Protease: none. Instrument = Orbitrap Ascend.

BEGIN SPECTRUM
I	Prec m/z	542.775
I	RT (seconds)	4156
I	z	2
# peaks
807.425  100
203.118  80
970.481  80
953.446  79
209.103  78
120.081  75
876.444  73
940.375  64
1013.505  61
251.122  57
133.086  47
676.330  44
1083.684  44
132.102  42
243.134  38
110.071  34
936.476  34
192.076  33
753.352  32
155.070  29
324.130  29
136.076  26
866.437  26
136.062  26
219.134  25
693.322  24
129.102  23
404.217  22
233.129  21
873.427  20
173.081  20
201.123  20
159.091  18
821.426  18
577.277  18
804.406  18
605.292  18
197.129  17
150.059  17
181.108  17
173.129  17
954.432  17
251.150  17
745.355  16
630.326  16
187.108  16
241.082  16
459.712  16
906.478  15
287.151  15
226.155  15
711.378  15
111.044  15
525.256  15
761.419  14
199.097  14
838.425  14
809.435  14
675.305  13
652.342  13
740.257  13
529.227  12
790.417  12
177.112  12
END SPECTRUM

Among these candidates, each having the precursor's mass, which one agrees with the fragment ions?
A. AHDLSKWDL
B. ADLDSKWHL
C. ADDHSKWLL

Candidate A. The b and y ions that match come to 9 for A, 3 for B and 3 for C.

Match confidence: very high
Peak identities:
132.10,y1
761.42,y6
876.44,y7
1013.51,y8
209.10,b2
324.13,b3
652.34,b6
838.43,b7
953.45,b8
630.33,y5-18
181.11,a2
110.07,Imm-H
159.09,Imm-W